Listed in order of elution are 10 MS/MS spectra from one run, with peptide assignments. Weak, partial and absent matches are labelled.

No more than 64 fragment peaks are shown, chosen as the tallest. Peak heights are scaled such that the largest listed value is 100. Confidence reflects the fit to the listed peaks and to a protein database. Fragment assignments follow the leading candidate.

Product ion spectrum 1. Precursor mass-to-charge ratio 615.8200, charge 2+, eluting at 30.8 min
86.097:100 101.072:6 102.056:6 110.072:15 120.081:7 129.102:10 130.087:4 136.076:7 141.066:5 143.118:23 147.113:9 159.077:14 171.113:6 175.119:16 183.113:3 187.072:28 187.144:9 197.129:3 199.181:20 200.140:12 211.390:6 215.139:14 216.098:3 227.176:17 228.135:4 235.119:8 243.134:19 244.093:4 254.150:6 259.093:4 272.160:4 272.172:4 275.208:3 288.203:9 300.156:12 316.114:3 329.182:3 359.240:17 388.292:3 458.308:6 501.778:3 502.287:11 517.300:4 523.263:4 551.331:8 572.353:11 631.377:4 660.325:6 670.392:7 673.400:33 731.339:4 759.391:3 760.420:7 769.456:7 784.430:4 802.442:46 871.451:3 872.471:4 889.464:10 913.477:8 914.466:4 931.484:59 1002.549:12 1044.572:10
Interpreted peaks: y1 +R 175.119, y2 +L 288.203, y3 +A 359.240, y4 +V 458.308, y5 +N 572.353, y6 +T 673.400, y7 +E 802.442, y8 +E 931.484, y9 +I 1044.572, b2 +GE 187.072, b3 +I 300.156, y7-H2O 784.430, y8-H2O 913.477, y8-NH3 914.466, a2 159.077, a3 272.160, internal VA-CO 143.118, internal VA 171.113, internal EI-CO 215.139, internal TN 216.098, internal EI 243.134, internal EE 259.093, Imm-L/I 86.097, Imm-E 102.056
Possible sequences:
1) GEIEETNVALR, 0.99
PTMs: none
Chemical formula: C51H87N15O20
Mass error: +0.2 ppm
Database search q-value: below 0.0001
Measured neutral mass: 1229.625 Da

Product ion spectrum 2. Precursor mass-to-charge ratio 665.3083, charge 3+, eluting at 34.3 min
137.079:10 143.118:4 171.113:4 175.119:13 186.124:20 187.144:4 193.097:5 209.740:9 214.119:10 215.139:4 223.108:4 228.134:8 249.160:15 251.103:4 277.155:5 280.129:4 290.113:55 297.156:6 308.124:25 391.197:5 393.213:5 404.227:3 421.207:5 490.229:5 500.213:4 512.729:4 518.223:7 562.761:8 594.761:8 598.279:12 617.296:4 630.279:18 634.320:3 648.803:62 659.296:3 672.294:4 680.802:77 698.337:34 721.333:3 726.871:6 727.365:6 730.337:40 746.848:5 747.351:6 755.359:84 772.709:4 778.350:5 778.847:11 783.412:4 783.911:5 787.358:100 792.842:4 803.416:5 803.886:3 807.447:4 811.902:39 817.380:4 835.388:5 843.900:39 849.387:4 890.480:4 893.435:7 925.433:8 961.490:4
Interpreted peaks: y1 +R 175.119, y9++ 594.761, y10++ +A 630.279, y11++ +T 680.802, y12++ +V 730.337, y13++ +N 787.358, y14++ +L 843.900, y15++ +Y 925.433, b3 +GSY 308.124, b4 +L 421.207, b6 +NV 634.320, y9-CH4SO++ 562.761, y10-CH4SO++ 598.279, y11-CH4SO++ 648.803, y11-NH3++ 672.294, y12-CH4SO++ 698.337, y12-H2O++ 721.333, y13-CH4SO++ 755.359, y13-H2O++ 778.350, y13-NH3++ 778.847, y14-CH4SO++ 811.902, y14-NH3++ 835.388, y15-CH4SO++ 893.435, b3-H2O 290.113, b5-NH3 518.223, b6-NH3 617.296, a3 280.129, a4 393.213, internal NV-CO 186.124, internal NV 214.119, internal SY-CO 223.108, internal LN 228.134, internal YL-CO 249.160, internal SY 251.103, internal YL 277.155, internal YLN 391.197
Possible sequences:
1) GSYLNVTAGTM[Oxidation]EEMYRR, 0.50
2) GSYLNVTAGTMEEM[Oxidation]YRR, 0.50
Measured neutral mass: 1992.903 Da

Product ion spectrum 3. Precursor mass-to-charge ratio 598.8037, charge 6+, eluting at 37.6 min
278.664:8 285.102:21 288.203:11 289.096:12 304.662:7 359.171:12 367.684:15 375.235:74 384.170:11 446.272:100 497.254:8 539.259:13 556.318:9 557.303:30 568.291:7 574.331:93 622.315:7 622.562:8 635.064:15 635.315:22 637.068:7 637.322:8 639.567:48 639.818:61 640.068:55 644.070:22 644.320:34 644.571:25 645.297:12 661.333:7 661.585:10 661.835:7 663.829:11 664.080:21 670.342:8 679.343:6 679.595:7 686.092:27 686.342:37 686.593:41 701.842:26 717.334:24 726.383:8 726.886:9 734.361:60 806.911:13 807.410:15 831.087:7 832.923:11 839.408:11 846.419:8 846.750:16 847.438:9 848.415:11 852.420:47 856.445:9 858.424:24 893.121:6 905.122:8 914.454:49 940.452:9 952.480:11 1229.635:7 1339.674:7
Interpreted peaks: y2 +IR 288.203, y3 +S 375.235, y4 +A 446.272, y5 +Q 574.331, y6 +C[Carbamidomethyl] 734.361, y6++ 367.684, y7 +I 847.438, b2 +HM[Oxidation] 285.102, b3 +V 384.170, b4 +L 497.254, b5 +A 568.291, b8 +AAE 839.408, b9 +T 940.452, b10++ +H 539.259, b12++ +PD 645.297, b13++ +I 701.842, b15++ +PI 806.911, b16++ +V 856.445, b24+++ 858.424, b26+++ +PA 914.454, y5-H2O 556.318, y5-NH3 557.303, y5-H2O++ 278.664, y6-NH3 717.334, y6-NH3++ 359.171, internal C[Carbamidomethyl]Q 289.096, b15++ isotope 807.410
Possible sequences:
1) HM[Oxidation]VLAAAETHPDIPIVLHQDHGSSPAIC[Carbamidomethyl]QASIR, 0.99
PTMs: oxidation on M2 and carbamidomethylation on C28
Chemical formula: C154H247N47O48S2
Mass error: +0.3 ppm
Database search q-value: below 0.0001
Measured neutral mass: 3586.779 Da

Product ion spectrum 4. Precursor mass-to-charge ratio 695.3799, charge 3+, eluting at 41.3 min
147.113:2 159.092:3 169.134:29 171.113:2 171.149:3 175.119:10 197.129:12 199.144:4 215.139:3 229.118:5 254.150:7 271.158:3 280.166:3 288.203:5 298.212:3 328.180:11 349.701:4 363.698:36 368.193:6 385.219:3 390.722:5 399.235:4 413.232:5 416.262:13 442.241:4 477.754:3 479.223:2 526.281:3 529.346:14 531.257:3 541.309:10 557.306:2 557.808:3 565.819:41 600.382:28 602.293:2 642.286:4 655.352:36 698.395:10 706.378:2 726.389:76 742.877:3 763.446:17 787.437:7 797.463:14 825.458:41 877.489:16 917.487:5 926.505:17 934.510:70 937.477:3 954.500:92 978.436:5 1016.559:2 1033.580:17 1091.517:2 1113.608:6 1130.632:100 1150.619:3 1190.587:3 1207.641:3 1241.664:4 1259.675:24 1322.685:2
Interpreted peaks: y1 +R 175.119, y2 +I 288.203, y3 +Q 416.262, y4 +I 529.346, y5 +A 600.382, y6 +Y 763.446, y7 +N 877.489, y8 +G 934.510, y9 +V 1033.580, y10 +P 1130.632, y10++ 565.819, y11 +E 1259.675, b3 +REV 385.219, b4 +G 442.241, b5 +V 541.309, b5++ 271.158, b6 +N 655.352, b6++ 328.180, b7 +A 726.389, b7++ 363.698, b8 +V 825.458, b8++ 413.232, b9 +E 954.500, b9++ 477.754, b10++ +P 526.281, b11 +V 1150.619, b12 +G 1207.641, b14++ +NY 742.877, y3-NH3 399.235, y8-NH3 917.487, y9-NH3 1016.559, y10-NH3 1113.608, y10-NH3++ 557.306, y11-H2O 1241.664, b3-NH3 368.193, b9-NH3 937.477, a7 698.395, a8 797.463, a9 926.505, internal PV-CO 169.134, internal AV 171.113, internal PV 197.129, internal EV 229.118, internal PVG 254.150, internal PVGNY 531.257, internal PVGNYA 602.293
Possible sequences:
1) REVGVNAVEPVGNYAIQIR, 0.99
PTMs: none
Chemical formula: C91H150N28O28
Mass error: +0.2 ppm
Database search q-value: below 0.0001
Measured neutral mass: 2083.118 Da

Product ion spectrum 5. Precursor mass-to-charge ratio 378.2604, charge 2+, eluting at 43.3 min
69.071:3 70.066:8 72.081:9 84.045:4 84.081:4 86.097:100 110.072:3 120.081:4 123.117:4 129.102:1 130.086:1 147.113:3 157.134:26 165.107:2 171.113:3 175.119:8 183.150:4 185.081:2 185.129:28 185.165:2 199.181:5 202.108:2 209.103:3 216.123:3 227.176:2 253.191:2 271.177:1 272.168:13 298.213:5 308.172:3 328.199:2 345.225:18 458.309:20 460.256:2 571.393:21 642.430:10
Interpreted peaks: y1 +R 175.119, y3 +GL 345.225, y4 +I 458.309, y5 +L 571.393, y6 +A 642.430, b2 +IA 185.129, b3 +L 298.213, y2-NH3 271.177, y3-NH3 328.199, a2 157.134, internal IG 171.113, internal LI-CO 199.181, internal LI 227.176, Imm-L/I 86.097
Possible sequences:
1) IALIGLR, 0.99
PTMs: none
Chemical formula: C35H66N10O8
Mass error: -0.3 ppm
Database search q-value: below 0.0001
Measured neutral mass: 754.506 Da

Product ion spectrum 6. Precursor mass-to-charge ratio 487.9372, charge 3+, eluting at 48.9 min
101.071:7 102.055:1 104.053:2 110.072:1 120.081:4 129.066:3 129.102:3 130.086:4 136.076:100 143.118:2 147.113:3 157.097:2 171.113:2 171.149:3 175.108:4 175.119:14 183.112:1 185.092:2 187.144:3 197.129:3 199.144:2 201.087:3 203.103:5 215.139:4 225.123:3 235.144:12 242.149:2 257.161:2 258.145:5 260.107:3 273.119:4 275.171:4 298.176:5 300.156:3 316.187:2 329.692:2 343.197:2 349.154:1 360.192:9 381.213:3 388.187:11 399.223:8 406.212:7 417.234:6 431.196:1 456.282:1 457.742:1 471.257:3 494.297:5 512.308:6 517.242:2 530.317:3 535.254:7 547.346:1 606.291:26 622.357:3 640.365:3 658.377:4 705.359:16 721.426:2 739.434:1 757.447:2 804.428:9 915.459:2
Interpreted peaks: y1 +K 147.113, y2 +Q 275.171, y3 +M 406.212, y4 +E 535.254, y5 +A 606.291, y6 +V 705.359, y7 +V 804.428, b2 +TT 203.103, b3 +L 316.187, b4 +T 417.234, b5 +L 530.317, b6 +Q 658.377, b7 +V 757.447, y1-H2O 129.102, y1-NH3 130.086, y2-H2O 257.161, y2-NH3 258.145, y4-H2O 517.242, y8-NH3 915.459, y8-H2O++ 457.742, b2-H2O 185.092, b3-H2O 298.176, b4-H2O 399.223, b5-H2O 512.308, b6-H2O 640.365, b7-H2O 739.434, a2 175.108, internal VAE 300.156, internal TLQ 343.197, internal VAEM 431.196, internal LTLQ 456.282, Imm-Q 101.071, Imm-E 102.055, Imm-M 104.053
Possible sequences:
1) TTLTLQVVAEMQK, 0.99
PTMs: none
Chemical formula: C63H112N16O21S
Mass error: -0.7 ppm
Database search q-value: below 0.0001
Measured neutral mass: 1460.790 Da

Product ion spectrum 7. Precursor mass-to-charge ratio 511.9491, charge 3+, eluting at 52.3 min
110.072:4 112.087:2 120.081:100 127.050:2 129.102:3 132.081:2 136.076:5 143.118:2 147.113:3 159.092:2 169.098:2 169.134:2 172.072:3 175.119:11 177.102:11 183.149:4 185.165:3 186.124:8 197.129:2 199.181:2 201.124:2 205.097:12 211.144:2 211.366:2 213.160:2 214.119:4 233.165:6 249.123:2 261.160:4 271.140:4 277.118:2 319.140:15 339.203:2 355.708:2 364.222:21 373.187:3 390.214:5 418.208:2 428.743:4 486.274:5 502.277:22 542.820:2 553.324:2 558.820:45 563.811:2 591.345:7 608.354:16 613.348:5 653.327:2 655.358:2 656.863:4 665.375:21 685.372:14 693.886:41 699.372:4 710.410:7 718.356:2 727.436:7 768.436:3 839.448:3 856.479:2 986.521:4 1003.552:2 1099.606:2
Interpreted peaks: y1 +R 175.119, y5 727.436, y5++ 364.222, y6 +E 856.479, y6++ 428.743, y7 +F 1003.552, y7++ 502.277, y8++ +L 558.820, y9++ +V 608.354, y10++ +N 665.375, y11++ +G 693.886, b2 +FG 205.097, b3 +N 319.140, b4 +V 418.208, y5-NH3 710.410, y5-NH3++ 355.708, y6-NH3 839.448, y7-NH3 986.521, y8-NH3 1099.606, y10-NH3++ 656.863, y11-NH3++ 685.372, a2 177.102, a4 390.214, internal GN 172.072, internal PL-CO 183.149, internal VL-CO 185.165, internal NV-CO 186.124, internal PL 211.144, internal VL 213.160, internal NV 214.119, internal LF-CO 233.165, internal FE-CO 249.123, internal LF 261.160, internal GNV 271.140, internal FE 277.118, internal PLWR 553.324, Imm-R-NH3 112.087, Imm-F 120.081, Imm-W 159.092
Possible sequences:
1) FGNVLFEPLWRR, 0.99
PTMs: none
Chemical formula: C74H108N20O16
Mass error: +0.2 ppm
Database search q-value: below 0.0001
Measured neutral mass: 1532.825 Da

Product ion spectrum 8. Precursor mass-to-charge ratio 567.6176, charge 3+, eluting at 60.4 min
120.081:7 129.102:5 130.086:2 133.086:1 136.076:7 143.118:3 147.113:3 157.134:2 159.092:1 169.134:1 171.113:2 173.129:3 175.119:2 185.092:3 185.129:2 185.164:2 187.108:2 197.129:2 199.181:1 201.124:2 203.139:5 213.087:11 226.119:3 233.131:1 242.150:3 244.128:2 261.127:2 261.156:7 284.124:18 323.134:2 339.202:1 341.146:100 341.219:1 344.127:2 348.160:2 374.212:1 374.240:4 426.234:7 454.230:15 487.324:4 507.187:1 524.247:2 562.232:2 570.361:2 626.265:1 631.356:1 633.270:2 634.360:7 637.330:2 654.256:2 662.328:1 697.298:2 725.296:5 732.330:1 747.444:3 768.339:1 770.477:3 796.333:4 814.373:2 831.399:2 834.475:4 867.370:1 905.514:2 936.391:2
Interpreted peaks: y1 +K 147.113, y2 +N 261.156, y3 +L 374.240, y4 +I 487.324, y5 +M[Oxidation] 634.360, y6 +L 747.444, y7 +S 834.475, y8 +A 905.514, b4 507.187, b5 +F 654.256, b6 +A 725.296, b7 +A 796.333, b8 +A 867.370, y1-H2O 129.102, y1-NH3 130.086, y2-NH3 244.128, y5-CH4SO 570.361, y7-CH4SO 770.477, b9-H2O 936.391, a2 233.131, a5 626.265, a6 697.298, a7 768.339, internal ILN 341.219, internal PDM 344.127, internal SLM[Oxidation] 348.160, internal LM[Oxidation]I 374.212, internal PDMFA 562.232, internal PDMFAA 633.270, Imm-F 120.081, Imm-Y 136.076
Possible sequences:
1) YPDMFAAASLM[Oxidation]ILNK, 0.99
PTMs: oxidation on M11
Chemical formula: C77H121N17O22S2
Mass error: -0.2 ppm
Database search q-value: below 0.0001
Measured neutral mass: 1699.831 Da

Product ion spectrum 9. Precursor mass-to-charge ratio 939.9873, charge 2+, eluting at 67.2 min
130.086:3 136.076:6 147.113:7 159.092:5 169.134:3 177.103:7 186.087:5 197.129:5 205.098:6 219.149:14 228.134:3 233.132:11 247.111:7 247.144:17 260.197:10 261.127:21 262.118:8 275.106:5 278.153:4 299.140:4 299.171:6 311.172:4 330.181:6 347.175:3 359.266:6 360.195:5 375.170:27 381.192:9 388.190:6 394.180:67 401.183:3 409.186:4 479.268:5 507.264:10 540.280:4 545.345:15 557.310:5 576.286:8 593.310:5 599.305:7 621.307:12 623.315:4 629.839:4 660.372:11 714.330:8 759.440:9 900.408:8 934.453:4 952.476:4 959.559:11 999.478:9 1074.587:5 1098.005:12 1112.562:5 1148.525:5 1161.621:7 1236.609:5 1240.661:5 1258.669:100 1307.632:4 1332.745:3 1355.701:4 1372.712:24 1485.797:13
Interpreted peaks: y1 +K 147.113, y2 +L 260.197, y3 +V 359.266, y4 +W 545.345, y5 +D 660.372, y6 +V 759.440, y8 +SI 959.559, y9 +D 1074.587, y10 +S 1161.621, y11 +P 1258.669, y11++ 629.839, y12 +N 1372.712, y13 +L 1485.797, b2 +FV 247.144, b3 +M[Oxidation] 394.180, b4 +L 507.264, b5 +N 621.307, y1-NH3 130.086, y11-H2O 1240.661, b3-CH4SO 330.181, b5-CH4SO 557.310, a2 219.149, a4 479.268, a5 593.310, internal LN 228.134, internal M[Oxidation]L-CO 233.132, internal VM[Oxidation] 247.111, internal M[Oxidation]L 261.127, internal VM[Oxidation]L 360.195, internal M[Oxidation]LN 375.170, internal VDW 401.183, internal PSDSIV 599.305, Imm-W 159.092
Possible sequences:
1) FVM[Oxidation]LNPSDSIVDWVLK, 0.99
PTMs: oxidation on M3
Chemical formula: C87H135N19O25S
Mass error: +0.2 ppm
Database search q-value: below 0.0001
Measured neutral mass: 1877.960 Da

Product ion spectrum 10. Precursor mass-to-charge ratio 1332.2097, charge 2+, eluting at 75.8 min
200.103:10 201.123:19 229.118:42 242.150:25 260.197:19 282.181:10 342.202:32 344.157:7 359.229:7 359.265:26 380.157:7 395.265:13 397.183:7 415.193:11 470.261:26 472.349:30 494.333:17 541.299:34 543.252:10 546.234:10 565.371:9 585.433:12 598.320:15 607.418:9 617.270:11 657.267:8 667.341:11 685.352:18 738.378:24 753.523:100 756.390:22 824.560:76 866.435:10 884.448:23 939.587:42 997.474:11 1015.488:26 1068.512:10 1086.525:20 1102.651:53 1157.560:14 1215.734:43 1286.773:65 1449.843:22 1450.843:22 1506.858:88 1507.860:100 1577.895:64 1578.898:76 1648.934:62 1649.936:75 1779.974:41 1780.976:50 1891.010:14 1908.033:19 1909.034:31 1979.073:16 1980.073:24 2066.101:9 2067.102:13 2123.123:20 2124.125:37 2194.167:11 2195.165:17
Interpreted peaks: y2 +LK 260.197, y3 +V 359.265, y4 +L 472.349, y5 +L 585.433, y7 +PA 753.523, y8 +A 824.560, y9 +D 939.587, y10 +Y 1102.651, y11 +L 1215.734, y12 +A 1286.773, y13 +Y 1449.843, y14 +G 1506.858, y15 +A 1577.895, y16 +A 1648.934, y17 +M 1779.974, y18 +Q 1908.033, y19 +A 1979.073, y20 +S 2066.101, y21 +G 2123.123, y22 +A 2194.167, b2 +DL 229.118, b3 +L 342.202, b4 +Q 470.261, b5 +A 541.299, b6 +G 598.320, b7 +S 685.352, b8 +A 756.390, b9 +Q 884.448, b10 +M 1015.488, b11 +A 1086.525, b12 +A 1157.560, y18-NH3 1891.010, b7-H2O 667.341, b8-H2O 738.378, b9-H2O 866.435, b10-H2O 997.474, b11-H2O 1068.512, a2 201.123, internal QA 200.103, internal LQ 242.150, internal PAL 282.181, internal QAGS 344.157, internal PALL 395.265, internal PALLV 494.333, internal PALLVL 607.418, y13 isotope 1450.843, y14 isotope 1507.860, y15 isotope 1578.898, y16 isotope 1649.936, y17 isotope 1780.976, y18 isotope 1909.034, y19 isotope 1980.073, y20 isotope 2067.102, y21 isotope 2124.125, y22 isotope 2195.165
Possible sequences:
1) DLLQAGSAQMAAGYALYDAPALLVLK, 0.99
PTMs: none
Chemical formula: C121H195N29O36S
Mass error: +0.3 ppm
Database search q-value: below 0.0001
Measured neutral mass: 2662.405 Da

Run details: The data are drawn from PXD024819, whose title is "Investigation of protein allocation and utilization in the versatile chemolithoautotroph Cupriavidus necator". Sample from Cupriavidus necator H16. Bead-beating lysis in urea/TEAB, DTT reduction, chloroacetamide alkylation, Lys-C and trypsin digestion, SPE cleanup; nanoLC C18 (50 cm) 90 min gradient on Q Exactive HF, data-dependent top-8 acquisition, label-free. Experimental condition: strain: H16 (DSM 428); genome: GCA_000009285.2; material: whole cells; setting: chemostat steady state; medium: minimal medium, ammonium limitation (fructose carbon source); dilution rate: 0.20 per hour. enzyme=trypsin. MS/MS on Q Exactive HF, fragmentation by HCD.